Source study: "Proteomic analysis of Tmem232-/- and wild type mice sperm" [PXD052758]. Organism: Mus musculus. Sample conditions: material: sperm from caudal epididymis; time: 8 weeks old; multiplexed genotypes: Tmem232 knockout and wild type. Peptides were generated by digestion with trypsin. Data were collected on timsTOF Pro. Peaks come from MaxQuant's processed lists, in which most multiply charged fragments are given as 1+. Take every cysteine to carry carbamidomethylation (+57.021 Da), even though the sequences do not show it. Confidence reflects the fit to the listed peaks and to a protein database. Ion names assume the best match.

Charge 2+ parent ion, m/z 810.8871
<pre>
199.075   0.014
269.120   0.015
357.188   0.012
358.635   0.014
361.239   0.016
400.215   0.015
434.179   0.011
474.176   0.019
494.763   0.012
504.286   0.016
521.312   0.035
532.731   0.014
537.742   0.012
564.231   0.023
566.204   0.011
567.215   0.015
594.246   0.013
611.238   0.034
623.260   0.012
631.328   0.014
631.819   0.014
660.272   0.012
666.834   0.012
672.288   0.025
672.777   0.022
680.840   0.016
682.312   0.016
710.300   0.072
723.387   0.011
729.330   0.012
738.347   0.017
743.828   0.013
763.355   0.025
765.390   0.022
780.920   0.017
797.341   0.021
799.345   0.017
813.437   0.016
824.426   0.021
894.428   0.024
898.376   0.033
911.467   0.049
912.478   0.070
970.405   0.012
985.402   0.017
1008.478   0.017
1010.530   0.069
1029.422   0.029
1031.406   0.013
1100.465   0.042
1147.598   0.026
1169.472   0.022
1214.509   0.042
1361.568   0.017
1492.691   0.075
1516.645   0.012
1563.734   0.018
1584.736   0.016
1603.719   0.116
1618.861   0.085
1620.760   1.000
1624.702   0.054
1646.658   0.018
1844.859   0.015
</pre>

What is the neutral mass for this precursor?
1619.760 Da; that is (m/z − 1.00728) times 2.

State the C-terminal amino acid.
K, lysine.

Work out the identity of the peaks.
* 474.176 = b5
* 504.286 = y4-NH3
* 521.312 = y4
* 611.238 = b6
* 631.328 = y11^2
* 666.834 = y12^2
* 672.288 = b13-H2O^2
* 672.777 = b13-NH3^2
* 682.312 = a7
* 710.300 = b7
* 723.387 = y6
* 729.330 = b14-NH3^2
* 738.347 = y13-NH3^2
* 797.341 = b8
* 824.426 = y7
* 894.428 = y8-NH3
* 898.376 = b9
* 911.467 = y8
* 1010.530 = y9
* 1029.422 = b10
* 1100.465 = b11
* 1147.598 = y10
* 1214.509 = b12
* 1361.568 = b13
* 1492.691 = y13
* 1563.734 = y14
* 1620.760 = precursor

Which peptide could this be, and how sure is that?
* GACANHVSTMANFLK (prob. 99%)

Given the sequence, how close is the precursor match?
The theoretical value, m/z 810.8847, yields a relative error of +3.0 ppm.

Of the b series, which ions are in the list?
b5, b6, b7, b8, b9, b10, b11, b12 and b13.

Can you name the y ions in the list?
y4, y6, y7, y8, y9, y10, y11, y12, y13 and y14.

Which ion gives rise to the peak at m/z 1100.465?
For m/z 1100.465, the assignment is b11: the first 11 residues (GACANHVSTMA), charge 1+.